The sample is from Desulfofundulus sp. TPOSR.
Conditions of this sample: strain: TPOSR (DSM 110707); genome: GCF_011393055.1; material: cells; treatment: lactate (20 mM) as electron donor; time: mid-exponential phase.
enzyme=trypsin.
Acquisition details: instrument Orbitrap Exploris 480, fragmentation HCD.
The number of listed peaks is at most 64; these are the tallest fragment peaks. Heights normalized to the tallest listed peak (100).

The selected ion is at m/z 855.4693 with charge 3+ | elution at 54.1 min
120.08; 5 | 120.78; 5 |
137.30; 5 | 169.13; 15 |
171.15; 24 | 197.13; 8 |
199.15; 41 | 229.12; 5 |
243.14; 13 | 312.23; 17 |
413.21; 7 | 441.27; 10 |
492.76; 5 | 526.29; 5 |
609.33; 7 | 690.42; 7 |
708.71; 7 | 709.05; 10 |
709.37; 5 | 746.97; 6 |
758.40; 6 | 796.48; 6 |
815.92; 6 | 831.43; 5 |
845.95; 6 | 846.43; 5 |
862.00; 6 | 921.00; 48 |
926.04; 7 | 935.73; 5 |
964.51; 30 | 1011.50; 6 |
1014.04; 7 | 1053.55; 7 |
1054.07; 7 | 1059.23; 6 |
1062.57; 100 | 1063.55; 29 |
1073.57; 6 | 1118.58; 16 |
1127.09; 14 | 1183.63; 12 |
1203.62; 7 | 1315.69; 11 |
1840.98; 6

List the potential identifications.
1. VVLEPVSPLDSLLEELEAEARQK, 99%

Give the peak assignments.
831.43	y7
1073.57	y9
1315.69	y11
815.92	y14++
1840.98	y16
921.00	y16++
964.51	y17++
1014.04	y18++
1062.57	y19++
1127.09	y20++
1183.63	y21++
199.15	b2
312.23	b3
441.27	b4
1118.58	y20-NH3++
171.15	a2
169.13	int(PV-CO)
197.13	int(PV)
229.12	int(LD)
243.14	int(LE)
413.21	int(EPVS)
609.33	int(PVSPLD)

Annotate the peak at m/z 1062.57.
m/z: 1062.57 | Ion: y19++ | Description: the last 19 residues (PVSPLDSLLEELEAEARQK), charge 2+

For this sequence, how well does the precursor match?
theoretical_mz=855.4654; error=+4.5 ppm.